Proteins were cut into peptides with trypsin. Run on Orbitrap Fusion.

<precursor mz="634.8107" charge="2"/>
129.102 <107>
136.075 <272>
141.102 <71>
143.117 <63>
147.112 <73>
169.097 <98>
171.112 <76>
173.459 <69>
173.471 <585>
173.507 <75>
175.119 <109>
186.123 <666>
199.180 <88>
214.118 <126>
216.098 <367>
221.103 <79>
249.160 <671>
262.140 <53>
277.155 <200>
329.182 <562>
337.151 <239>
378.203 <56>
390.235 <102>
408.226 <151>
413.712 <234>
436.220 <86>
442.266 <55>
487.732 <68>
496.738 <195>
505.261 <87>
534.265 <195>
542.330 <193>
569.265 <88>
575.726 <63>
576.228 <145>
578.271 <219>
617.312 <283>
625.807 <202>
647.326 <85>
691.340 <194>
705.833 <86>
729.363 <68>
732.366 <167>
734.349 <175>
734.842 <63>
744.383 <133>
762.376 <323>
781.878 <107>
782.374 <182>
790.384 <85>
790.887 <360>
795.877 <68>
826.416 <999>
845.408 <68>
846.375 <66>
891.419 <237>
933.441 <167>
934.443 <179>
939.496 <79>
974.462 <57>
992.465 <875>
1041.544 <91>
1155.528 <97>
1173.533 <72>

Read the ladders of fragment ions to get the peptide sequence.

The 2+ precursor at m/z 634.8107 corresponds to a neutral mass of 1267.607 Da.

The y-ion series, read from the C-terminus, with a start of 19.018 (water plus a proton):
y1 147.112: +128.094 = K
y2 262.140: +115.028 = D
y3 390.235: +128.095 = K
y4 505.261: +115.026 = D
y5 691.340: +186.079 = W
y6 762.376: +71.036 = A
y7 891.419: +129.043 = E
y8 992.465: +101.046 = T
y9 1155.528: +163.063 = Y
Whole peptide (MH+) minus the last y ion: 113.09 = L/I

b ladder from the N-terminus, baseline proton = 1.007:
b2 277.155: +276.148 = a gap, perhaps L/I + Y
b3 378.203: +101.048 = T

matched_peptide = LYTEAWDKDK; calculated_mass = 1267.608 Da. The masses do not tell L from I, so that choice is not read from the ladders.

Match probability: 99%
Peak labels: {"y1": 147.112, "y2": 262.140, "y3": 390.235, "y4": 505.261, "y5": 691.340, "y6": 762.376, "y7": 891.419, "y8": 992.465, "y8^2+": 496.738, "y9": 1155.528, "b2": 277.155, "b3": 378.203, "y1-H2O": 129.102, "y8-H2O": 974.462, "y8-H2O^2+": 487.732, "y9-H2O^2+": 569.265, "a2": 249.160, "precursor-H2O^2+": 625.807, "imm Y": 136.075}